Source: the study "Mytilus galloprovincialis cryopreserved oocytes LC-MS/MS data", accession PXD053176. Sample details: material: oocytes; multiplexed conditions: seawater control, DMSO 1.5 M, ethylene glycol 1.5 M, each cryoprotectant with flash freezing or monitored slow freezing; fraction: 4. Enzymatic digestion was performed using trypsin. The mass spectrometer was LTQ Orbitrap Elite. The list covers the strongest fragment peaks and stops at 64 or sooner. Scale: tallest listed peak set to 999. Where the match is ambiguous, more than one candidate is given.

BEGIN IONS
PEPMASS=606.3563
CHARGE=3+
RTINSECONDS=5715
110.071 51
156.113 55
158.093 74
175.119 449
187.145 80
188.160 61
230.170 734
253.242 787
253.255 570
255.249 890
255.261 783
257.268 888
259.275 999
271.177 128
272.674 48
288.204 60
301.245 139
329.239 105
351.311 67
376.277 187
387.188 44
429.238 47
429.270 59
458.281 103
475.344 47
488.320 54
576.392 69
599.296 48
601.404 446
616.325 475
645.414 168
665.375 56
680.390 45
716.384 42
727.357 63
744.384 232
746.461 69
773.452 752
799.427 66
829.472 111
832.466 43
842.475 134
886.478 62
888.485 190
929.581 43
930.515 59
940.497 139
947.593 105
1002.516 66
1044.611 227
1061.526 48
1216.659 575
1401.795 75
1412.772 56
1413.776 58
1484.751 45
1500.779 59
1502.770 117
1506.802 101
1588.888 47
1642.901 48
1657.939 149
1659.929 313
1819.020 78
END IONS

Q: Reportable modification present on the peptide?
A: Modified: yes (a TMT 6/10/11-plex tag on the N-terminus, a TMT 6/10/11-plex tag on K3 and deamidation on N5).

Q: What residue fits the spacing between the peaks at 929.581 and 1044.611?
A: The gap is 115.030, which matches asparagine (N) with deamidation, residue mass 115.027.

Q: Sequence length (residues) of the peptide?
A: Length: 12 residues.

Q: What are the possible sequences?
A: [TMT6plex]-VEK[TMT6plex]NN[Deamidated]GDLTVIR
How sure: confident, 99%
Lower-ranked matches: none close

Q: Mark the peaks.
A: 158.093 y1-NH3; 175.119 y1; 230.170 intact tag; 271.177 y2-NH3; 288.204 y2; 301.245 a1; 329.239 b1; 387.188 internal GDLT; 429.238 internal DLTV; 458.281 b2; 488.320 y4; 601.404 y5; 665.375 b8^2+; 680.390 y10^2+; 716.384 internal EK[TMT6plex]NN[Deamidated]; 773.452 y7; 888.485 y8; 929.581 b4; 1002.516 y9; 1044.611 b5; 1216.659 b7; 1412.772 b9-H2O; 1413.776 b9-NH3

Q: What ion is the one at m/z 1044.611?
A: Ion b5 is the peak at m/z 1044.611: the first 5 residues (VEKNN), charge 1+.

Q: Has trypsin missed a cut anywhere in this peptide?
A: 1: after K3.

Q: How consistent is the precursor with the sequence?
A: m/z (calc) = 606.3559; error = +0.6 ppm.